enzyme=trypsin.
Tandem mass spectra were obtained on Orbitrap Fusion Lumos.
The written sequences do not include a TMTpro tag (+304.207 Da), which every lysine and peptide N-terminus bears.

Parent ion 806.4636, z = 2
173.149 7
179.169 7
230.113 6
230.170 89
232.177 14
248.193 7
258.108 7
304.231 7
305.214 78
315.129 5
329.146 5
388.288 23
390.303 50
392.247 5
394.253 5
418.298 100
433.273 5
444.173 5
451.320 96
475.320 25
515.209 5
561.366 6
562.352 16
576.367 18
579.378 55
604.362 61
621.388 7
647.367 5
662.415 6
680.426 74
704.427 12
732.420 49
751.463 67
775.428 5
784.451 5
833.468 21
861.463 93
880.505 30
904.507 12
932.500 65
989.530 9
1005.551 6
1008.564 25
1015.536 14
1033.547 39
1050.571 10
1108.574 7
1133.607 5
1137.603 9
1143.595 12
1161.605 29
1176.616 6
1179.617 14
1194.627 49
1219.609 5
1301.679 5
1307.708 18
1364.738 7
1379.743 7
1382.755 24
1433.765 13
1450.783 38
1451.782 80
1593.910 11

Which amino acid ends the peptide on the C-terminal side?
K = lysine.

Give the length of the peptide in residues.
9 amino acid residues.

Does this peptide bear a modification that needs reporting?
No modifications to list.

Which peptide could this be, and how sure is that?
LGEQEATQK (0.99)

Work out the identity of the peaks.
230.113: TQ internal
258.108: EQ internal
305.214: cleaved tag
315.129: GEQ internal
329.146: QEA internal
390.303: a1+
418.298: b1+
444.173: GEQE internal
451.320: y1+
475.320: b2+
561.366: y2-H2O+
562.352: y2-NH3+
576.367: a3+
579.378: y2+
604.362: b3+
662.415: y3-H2O+
680.426: y3+
704.427: a4+
732.420: b4+
751.463: y4+
833.468: a5+
861.463: b5+
880.505: y5+
904.507: a6+
932.500: b6+
1005.551: a7+
1008.564: y6+
1015.536: b7-H2O+
1033.547: b7+
1133.607: a8+
1137.603: y7+
1143.595: b8-H2O+
1161.605: b8+
1176.616: y8-H2O+
1194.627: y8+